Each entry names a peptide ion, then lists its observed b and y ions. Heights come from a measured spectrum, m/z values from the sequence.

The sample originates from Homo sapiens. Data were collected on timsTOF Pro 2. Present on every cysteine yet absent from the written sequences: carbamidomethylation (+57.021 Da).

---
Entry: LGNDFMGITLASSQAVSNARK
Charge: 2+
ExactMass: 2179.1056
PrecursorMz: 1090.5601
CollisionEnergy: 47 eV
mz: [949.445,848.397,735.313,1118.591,1133.566,1502.828,547.251,674.394,678.292,1332.723,1220.598,1062.529,1047.554]
intensity: [999,798,568,546,489,446,439,367,359,266,194,172,144]
ann: ["b9","b8","b7","y11","b11","y15","b5","y6","b6","y13","b12","b10","y10"]

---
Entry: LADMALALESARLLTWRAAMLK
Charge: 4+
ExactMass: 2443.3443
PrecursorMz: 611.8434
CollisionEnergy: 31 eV
mz: [823.464,300.155,915.525,260.197,972.067,1130.619,1007.585,431.196,880.006]
intensity: [999,740,668,578,554,541,493,488,391]
ann: ["y14^2","b3","y16^2","y2","y17^2","y20^2","y18^2","b4","y15^2"]

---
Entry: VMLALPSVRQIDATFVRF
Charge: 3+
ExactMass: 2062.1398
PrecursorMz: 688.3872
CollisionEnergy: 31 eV
mz: [768.420,917.023,415.237,344.200,982.543,824.962,719.894,860.481,676.378,231.116,484.292,669.372,855.436,1095.634,528.321,662.376,740.409,568.324,626.844]
intensity: [999,643,351,343,282,266,259,227,179,143,119,119,105,89,79,65,64,55,15]
ann: ["y13^2","y16^2","b4","b3","y17^2","y14^2","y12^2","y15^2","y11^2","b2","b9^2","y5","y7","b10","b5","b12^2","y6","y4","y10^2"]

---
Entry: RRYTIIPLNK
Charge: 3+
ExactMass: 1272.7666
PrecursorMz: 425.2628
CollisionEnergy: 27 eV
mz: [402.248,690.405,450.774,289.164,564.338,345.706,374.240,471.293,507.316,313.210,577.320,476.273,803.489,261.156,1013.625]
intensity: [999,388,303,259,200,188,182,154,153,144,134,132,122,113,56]
ann: ["b6^2","b5","b7^2","b4^2","b9^2","b5^2","y3","y4","b8^2","b2","b4","b3","b6","y2","b8"]